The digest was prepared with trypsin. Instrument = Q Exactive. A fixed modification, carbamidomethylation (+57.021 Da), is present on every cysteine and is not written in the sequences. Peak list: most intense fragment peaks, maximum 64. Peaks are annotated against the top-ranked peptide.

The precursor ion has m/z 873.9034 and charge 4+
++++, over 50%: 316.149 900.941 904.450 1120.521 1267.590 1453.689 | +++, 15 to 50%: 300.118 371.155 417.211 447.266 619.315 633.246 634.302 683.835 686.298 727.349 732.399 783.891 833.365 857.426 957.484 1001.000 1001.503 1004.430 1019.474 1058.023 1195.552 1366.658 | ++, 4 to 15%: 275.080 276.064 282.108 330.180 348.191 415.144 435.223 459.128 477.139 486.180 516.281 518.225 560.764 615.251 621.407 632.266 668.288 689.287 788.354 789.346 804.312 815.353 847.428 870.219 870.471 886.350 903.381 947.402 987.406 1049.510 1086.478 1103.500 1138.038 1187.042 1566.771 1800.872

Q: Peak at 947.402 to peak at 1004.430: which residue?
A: The match is glycine (G): gap 57.028, residue mass 57.021.

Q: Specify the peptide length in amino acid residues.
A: 33 amino acid residues.

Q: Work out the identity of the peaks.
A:
447.266 y4+
619.315 y6+ +GD
732.399 y7+ +L
847.428 y8+ +D
904.450 y9+ +G
1019.474 y10+ +D
1120.521 y11+ +T
560.764 y11++
1267.590 y12+ +F
634.302 y12++
1366.658 y13+ +V
683.835 y13++
1453.689 y14+ +S
727.349 y14++
1566.771 y15+ +L
783.891 y15++
857.426 y16++ +F
1800.872 y17+ +S
900.941 y17++
957.484 y18++ +L
1001.000 y19++ +S
1058.023 y20++ +N
1138.038 y21++ +C
1195.552 y22++ +D
316.149 b3+ +SLD
686.298 b7+
833.365 b8+ +F
947.402 b9+ +N
1004.430 b10+ +G
1103.500 b11+ +V
1049.510 y20-NH3++
1187.042 y22-NH3++
668.288 b7-H2O+
815.353 b8-H2O+
987.406 b10-NH3+
1086.478 b11-NH3+
275.080 int CN
276.064 int DC
282.108 int DPS-H2O
300.118 int DPS
330.180 int LSF-H2O
348.191 int LSF
371.155 int PSDA
415.144 int DPSD
435.223 int SLSF
477.139 int DCNS
518.225 int PSDAF
632.266 int PSDAFN
1001.503 y19++ isotope

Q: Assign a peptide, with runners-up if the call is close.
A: SLDPSDAFNGVDCNSLSFLSVFTDGDLGDSGKR (almost certain)

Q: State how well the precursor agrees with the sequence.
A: The expected m/z is 873.9020, making the error +1.7 ppm.

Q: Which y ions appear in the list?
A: y4, y6, y7, y8, y9, y10, y11, y12, y13, y14, y15, y16, y17, y18, y19, y20, y21 and y22.

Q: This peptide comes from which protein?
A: Clustered mitochondria protein homolog (CLUH, O75153, Homo sapiens), residues 141 to 173 (shared; other genes: 1).

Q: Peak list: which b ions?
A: b3, b7, b8, b9, b10 and b11.